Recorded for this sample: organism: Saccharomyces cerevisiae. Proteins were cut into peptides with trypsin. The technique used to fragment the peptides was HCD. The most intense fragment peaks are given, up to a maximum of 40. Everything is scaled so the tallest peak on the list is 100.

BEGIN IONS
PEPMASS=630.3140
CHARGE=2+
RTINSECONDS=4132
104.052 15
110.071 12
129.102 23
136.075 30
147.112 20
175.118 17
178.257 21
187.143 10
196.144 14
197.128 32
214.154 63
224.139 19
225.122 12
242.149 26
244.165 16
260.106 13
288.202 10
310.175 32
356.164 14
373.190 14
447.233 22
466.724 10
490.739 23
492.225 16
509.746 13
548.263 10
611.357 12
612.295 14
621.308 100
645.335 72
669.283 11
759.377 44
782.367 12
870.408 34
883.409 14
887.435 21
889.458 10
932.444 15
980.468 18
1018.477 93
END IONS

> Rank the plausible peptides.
{"QIMQNPTHYK": "99%"}

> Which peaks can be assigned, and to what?
precursor-H2O++ at 621.308, y8+ at 1018.477, y5+ at 645.335, a2+ at 214.154, y6+ at 759.377, y7-NH3+ at 870.408, y2+ at 310.175, imm(Y) at 136.075, b2+ at 242.149, y1-H2O+ at 129.102, y3+ at 447.233, y7+ at 887.435, y1+ at 147.112, b2-H2O+ at 224.139, imm(M) at 104.052, b8-H2O+ at 932.444, b3-NH3+ at 356.164, b3+ at 373.190, y8++ at 509.746, int MQ at 260.106, imm(H) at 110.071, b2-NH3+ at 225.122, b8-H2O++ at 466.724